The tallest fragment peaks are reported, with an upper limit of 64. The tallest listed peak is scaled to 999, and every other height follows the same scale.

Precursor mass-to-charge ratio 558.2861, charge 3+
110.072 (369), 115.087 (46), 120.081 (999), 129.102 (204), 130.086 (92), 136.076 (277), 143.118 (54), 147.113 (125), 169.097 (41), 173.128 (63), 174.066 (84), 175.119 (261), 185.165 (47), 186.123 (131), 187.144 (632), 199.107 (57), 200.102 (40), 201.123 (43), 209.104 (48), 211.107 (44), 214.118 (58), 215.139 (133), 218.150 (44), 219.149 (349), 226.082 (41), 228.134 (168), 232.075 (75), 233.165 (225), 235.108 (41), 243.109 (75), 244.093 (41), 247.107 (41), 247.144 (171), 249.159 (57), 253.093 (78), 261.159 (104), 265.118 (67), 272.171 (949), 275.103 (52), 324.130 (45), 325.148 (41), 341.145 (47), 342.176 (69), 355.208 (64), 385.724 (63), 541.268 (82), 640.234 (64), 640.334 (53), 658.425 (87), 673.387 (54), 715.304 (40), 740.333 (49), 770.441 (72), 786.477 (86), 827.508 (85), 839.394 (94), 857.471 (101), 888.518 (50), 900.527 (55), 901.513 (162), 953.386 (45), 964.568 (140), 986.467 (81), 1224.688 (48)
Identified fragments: y1+ at 175.119; y2+ at 272.171; y6+ at 740.333; y7+ at 839.394; y8+ at 986.467; b2+ at 247.144; a2+ at 219.149; int(NV-CO) at 186.123; int(NV) at 214.118; int(VQ) at 228.134; int(QN) at 243.109; int(HD) at 253.093; int(VQN) at 342.176; imm H at 110.072; imm F at 120.081
Assignment: VFVQNVFVDTHDPR, 0.80; another sequence or form, 0.20
Neutral mass: 1671.836 Da

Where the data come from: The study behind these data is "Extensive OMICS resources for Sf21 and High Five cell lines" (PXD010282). Species in the dataset: Spodoptera frugiperda and Trichoplusia ni. Protease: trypsin. Note that fragments of known charge are reported as if singly charged.